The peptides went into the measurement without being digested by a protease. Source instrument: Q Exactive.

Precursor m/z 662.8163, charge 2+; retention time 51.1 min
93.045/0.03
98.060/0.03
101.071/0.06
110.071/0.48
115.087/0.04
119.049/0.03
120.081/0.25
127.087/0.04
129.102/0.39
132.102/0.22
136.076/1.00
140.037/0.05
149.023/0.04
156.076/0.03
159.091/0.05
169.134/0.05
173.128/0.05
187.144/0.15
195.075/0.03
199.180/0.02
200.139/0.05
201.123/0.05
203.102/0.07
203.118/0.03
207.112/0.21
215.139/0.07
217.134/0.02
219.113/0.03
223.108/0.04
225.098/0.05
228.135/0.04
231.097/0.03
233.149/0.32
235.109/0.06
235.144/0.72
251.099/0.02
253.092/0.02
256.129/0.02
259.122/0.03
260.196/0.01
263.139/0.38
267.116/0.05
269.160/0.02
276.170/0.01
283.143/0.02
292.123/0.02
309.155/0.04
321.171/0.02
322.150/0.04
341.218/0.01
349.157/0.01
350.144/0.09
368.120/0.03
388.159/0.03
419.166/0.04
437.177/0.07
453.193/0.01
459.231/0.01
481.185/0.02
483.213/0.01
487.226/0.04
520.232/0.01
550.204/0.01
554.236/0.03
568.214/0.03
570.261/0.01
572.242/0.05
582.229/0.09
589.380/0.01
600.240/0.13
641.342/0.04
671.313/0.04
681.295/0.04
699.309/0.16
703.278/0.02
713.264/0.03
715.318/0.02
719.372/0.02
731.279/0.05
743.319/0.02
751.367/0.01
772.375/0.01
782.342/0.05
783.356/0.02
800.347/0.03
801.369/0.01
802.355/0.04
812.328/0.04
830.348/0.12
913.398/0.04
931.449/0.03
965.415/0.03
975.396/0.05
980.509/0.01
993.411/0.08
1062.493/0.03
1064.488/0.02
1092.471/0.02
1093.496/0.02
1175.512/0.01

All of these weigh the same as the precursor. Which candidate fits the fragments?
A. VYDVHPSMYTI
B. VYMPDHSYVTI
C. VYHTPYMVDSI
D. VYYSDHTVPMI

B - VYMPDHSYVTI. Count the b and y ions that match: 5 for A, 10 for B, 3 for C and 4 for D.

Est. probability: 0.99
Interpreted peaks: {"110.071": "Imm-H", "132.102": "y1", "136.076": "Imm-Y", "173.128": "int VT-CO", "201.123": "int VT", "215.139": "y2-H2O", "225.098": "int HS", "233.149": "y2", "235.144": "a2", "253.092": "int DH", "263.139": "b2", "350.144": "int PDH", "388.159": "int HSY", "437.177": "int PDHS", "481.185": "int MPDH", "487.226": "int HSYV", "600.240": "int PDHSY", "699.309": "int PDHSYV", "715.318": "a6", "719.372": "y6", "743.319": "b6", "802.355": "a7", "830.348": "b7", "931.449": "y8", "965.415": "a8", "975.396": "b8-H2O", "993.411": "b8", "1062.493": "y9", "1064.488": "a9", "1092.471": "b9", "1175.512": "b10-H2O"}